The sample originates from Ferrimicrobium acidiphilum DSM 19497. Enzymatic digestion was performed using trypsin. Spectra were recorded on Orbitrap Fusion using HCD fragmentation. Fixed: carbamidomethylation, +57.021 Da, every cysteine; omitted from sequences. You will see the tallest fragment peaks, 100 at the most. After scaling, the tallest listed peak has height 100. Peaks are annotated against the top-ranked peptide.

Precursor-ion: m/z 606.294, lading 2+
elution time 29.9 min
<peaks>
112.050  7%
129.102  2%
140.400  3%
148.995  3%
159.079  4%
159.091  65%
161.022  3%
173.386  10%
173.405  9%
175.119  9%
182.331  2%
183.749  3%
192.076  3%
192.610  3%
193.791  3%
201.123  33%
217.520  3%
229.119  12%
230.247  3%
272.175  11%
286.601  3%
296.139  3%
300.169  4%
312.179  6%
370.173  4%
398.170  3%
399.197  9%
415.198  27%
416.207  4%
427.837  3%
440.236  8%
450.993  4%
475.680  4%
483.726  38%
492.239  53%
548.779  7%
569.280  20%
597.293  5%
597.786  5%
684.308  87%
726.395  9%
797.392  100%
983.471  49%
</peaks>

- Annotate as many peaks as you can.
  y1 +R at 175.12, y2 +H at 312.18, y3 +Q at 440.24, y4 +E at 569.28, y5 +D at 684.31, y6 +L at 797.39, y6^2 at 399.20, y7 +W at 983.47, y7^2 at 492.24, y8^2 +L at 548.78, b2 +DL at 229.12, b3 +W at 415.20, y7-NH3^2 at 483.73, a2 at 201.12, precursor-H2O^2 at 597.29, precursor-NH3^2 at 597.79, int. LW-CO at 272.18, int. LW at 300.17, imm. W at 159.09

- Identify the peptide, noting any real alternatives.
  DLWLDEQHR
Posterior probability: 0.99

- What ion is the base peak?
  m/z 797.392 is assigned as y6, that is, the last 6 residues (LDEQHR), charge 1+.

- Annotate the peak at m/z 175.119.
  The ion y1 accounts for m/z 175.119: the last residue (R), charge 1+.